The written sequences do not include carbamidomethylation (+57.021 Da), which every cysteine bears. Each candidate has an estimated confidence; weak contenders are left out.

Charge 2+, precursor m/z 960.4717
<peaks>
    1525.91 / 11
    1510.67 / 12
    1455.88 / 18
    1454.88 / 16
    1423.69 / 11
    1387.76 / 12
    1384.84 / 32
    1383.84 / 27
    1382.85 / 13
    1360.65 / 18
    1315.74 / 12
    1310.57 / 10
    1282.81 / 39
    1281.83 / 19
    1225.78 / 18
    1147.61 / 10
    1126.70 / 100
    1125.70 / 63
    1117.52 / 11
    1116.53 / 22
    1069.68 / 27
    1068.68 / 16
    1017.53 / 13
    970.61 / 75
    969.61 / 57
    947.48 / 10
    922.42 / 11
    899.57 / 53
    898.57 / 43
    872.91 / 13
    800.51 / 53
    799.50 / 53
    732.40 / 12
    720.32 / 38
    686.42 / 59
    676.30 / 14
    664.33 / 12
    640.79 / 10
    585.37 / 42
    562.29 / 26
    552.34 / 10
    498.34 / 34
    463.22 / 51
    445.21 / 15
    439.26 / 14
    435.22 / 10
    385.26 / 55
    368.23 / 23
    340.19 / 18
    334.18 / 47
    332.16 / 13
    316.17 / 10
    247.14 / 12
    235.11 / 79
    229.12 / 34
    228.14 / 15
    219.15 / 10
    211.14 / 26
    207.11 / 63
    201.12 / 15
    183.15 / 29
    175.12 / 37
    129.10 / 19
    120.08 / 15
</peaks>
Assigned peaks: no assignments
Leading candidate: none found

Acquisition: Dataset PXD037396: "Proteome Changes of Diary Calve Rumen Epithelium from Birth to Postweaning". The origin of the sample is Bos taurus. Recorded for this sample: strain: Holstein; material: rumen epithelium. Digestion was done with trypsin. Data were collected with HCD fragmentation on Q Exactive HF.